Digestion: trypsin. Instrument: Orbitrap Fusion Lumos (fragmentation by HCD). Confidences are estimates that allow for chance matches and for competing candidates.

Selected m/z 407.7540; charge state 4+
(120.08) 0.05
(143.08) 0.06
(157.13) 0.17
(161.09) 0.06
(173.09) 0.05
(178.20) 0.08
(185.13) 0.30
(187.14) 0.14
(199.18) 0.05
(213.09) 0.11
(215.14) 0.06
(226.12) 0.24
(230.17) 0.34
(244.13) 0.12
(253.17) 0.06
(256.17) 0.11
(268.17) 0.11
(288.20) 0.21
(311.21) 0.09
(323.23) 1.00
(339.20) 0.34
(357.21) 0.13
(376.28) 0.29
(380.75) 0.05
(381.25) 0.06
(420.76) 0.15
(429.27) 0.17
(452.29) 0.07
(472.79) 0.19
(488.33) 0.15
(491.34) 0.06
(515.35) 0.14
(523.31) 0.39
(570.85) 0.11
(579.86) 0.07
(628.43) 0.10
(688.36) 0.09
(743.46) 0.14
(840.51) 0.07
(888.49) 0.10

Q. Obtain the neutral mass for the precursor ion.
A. From (m/z − 1.00728) × 4 we get 1626.987 Da.

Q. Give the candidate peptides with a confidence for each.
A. IAATILTSPDLRK[TMT6plex], confident

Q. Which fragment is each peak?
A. y3(2+) 323.23; y7(2+) 523.31; b4-H2O 339.20; intact tag 230.17; b2 185.13; y1 376.28; AAT-H2O internal 226.12; y6(2+) 472.79; a2 157.13; y5(2+) 429.27; y5-NH3(2+) 420.76; y4-NH3 743.46; TI-CO internal 187.14; y2-NH3 515.35; b4 357.21; AAT internal 244.13; y8-H2O(2+) 570.85; b3 256.17; PD internal 213.09; y3-NH3 628.43; y8(2+) 579.86; b5-H2O 452.29; y5-NH3 840.51; AA internal 143.08; TI internal 215.14; y4(2+) 380.75; AT internal 173.09

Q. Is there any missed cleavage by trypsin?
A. n = 1; after R12.

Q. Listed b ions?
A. b2, b3 and b4.

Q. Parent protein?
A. Aspartate aminotransferase, mitochondrial (Got2, P05202), residues 326 to 338.

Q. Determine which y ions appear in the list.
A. y1, y3, y4, y5, y6, y7 and y8.